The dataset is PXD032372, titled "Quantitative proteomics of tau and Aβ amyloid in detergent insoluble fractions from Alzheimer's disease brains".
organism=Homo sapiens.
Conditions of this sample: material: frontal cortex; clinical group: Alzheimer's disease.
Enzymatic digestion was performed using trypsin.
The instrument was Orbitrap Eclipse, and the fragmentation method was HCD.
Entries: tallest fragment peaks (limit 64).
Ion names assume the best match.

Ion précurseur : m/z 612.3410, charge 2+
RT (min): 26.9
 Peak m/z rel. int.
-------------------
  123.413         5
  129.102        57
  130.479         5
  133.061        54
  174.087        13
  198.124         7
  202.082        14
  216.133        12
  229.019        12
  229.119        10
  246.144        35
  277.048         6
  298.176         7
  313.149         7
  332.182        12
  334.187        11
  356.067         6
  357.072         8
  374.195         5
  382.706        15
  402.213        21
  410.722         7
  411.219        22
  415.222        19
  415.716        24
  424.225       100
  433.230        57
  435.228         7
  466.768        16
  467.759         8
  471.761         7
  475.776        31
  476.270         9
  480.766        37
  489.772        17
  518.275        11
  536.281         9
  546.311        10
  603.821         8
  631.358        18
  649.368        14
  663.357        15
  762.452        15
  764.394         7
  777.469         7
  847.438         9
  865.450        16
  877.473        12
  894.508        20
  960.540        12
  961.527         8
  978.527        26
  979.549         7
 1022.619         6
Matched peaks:
133.061	y1
174.087	a2
198.124	internal SK-18
202.082	b2
216.133	internal SK
229.119	y2-17
246.144	y2
313.149	b3-17
332.182	b6^2
334.187	internal PVH
374.195	b7-17^2
382.706	b7^2
424.225	b8-18^2
433.230	b8^2
480.766	b9-18^2
489.772	b9^2
536.281	internal PVHTT
546.311	b10^2
603.821	prec-17^2
649.368	internal PVHTTI
663.357	b6
847.438	b8-18
865.450	b8
877.473	y8-17
894.508	y8
978.527	b9
Proposed sequence: NSKPVHTTILN
Estimated probability: 0.99
PTMs: none | Molecular formula: C53H90N16O17 | Precursor error: +0.4 ppm | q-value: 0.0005 | Organism: Homo sapiens | Neutral mass: 1222.667 Da | Cleavage: one end was not made by the enzyme